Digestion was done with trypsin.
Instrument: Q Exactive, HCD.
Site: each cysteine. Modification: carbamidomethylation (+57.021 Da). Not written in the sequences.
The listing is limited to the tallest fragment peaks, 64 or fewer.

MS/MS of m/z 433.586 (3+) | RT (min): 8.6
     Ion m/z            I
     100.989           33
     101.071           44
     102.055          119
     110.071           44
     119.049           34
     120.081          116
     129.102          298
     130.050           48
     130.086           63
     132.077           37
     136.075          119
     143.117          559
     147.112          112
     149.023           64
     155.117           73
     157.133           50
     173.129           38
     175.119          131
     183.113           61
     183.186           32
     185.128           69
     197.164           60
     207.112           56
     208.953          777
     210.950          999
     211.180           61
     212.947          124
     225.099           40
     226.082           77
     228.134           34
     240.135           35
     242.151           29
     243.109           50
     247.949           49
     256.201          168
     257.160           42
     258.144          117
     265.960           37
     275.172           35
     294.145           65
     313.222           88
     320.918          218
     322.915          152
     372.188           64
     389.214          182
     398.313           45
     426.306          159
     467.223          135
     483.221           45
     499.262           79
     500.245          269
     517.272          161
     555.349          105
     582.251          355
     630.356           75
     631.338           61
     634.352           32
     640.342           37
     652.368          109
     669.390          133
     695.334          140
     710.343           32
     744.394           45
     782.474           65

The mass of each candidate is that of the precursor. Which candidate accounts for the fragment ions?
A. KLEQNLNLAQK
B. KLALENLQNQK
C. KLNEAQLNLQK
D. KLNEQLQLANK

Which one? B, KLALENLQNQK. Totals of matched b and y ions: 2 for A, 11 for B, 2 for C and 1 for D.

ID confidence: firm, 99%
Annotated peaks: 101.071 = Q immonium, 102.055 = E immonium, 129.102 = y1-18, 130.086 = y1-17, 147.112 = y1, 257.160 = y2-18, 258.144 = y2-17, 275.172 = y2, 313.222 = b3, 372.188 = y3-17, 389.214 = y3, 398.313 = a4, 426.306 = b4, 499.262 = y4-18, 500.245 = y4-17, 517.272 = y4, 555.349 = b5, 630.356 = y5, 652.368 = b6-17, 669.390 = b6, 744.394 = y6, 782.474 = b7